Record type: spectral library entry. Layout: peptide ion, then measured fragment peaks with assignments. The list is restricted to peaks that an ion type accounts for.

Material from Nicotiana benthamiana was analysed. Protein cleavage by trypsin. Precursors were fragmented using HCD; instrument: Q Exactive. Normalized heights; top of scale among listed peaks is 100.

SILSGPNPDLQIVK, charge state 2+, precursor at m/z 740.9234
155.08 : 7.33 internal GP
173.13 : 83.35 a2
201.12 : 100.00 b2
212.10 : 16.04 internal PN
213.09 : 7.14 internal PD
242.15 : 7.27 internal LQ
246.18 : 9.97 y2
314.21 : 15.26 b3
454.23 : 7.61 internal PDLQ
487.33 : 10.03 y4
512.29 : 17.30 y9 2+
567.31 : 7.60 internal PDLQI
600.41 : 9.55 y5
812.49 : 66.02 y7
926.53 : 9.29 y8
1023.58 : 46.04 y9
1080.60 : 46.36 y10
1167.64 : 56.30 y11
1280.73 : 17.32 y12
Confidence: almost certain

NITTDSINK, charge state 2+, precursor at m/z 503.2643
200.14 : 100.00 a2
211.11 : 2.77 b2-NH3
228.13 : 14.63 b2
244.13 : 3.18 y2-NH3
261.16 : 20.99 y2
318.13 : 2.22 internal TTD
329.18 : 1.96 b3
374.24 : 4.80 y3
405.16 : 7.21 internal TTDS
461.27 : 12.65 y4
576.30 : 9.26 y5
677.35 : 17.88 y6
760.39 : 4.15 y7-H2O
778.39 : 83.00 y7
Confidence: almost certain

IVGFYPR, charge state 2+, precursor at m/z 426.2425
158.09 : 1.83 y1-NH3
175.12 : 6.16 y1
185.16 : 38.57 a2
213.16 : 8.12 b2
255.14 : 17.21 y2-NH3
270.18 : 1.09 b3
272.17 : 5.66 y2
418.21 : 4.52 y3-NH3
435.23 : 4.46 y3
582.30 : 5.21 y4
639.32 : 100.00 y5
738.39 : 29.57 y6
Confidence: almost certain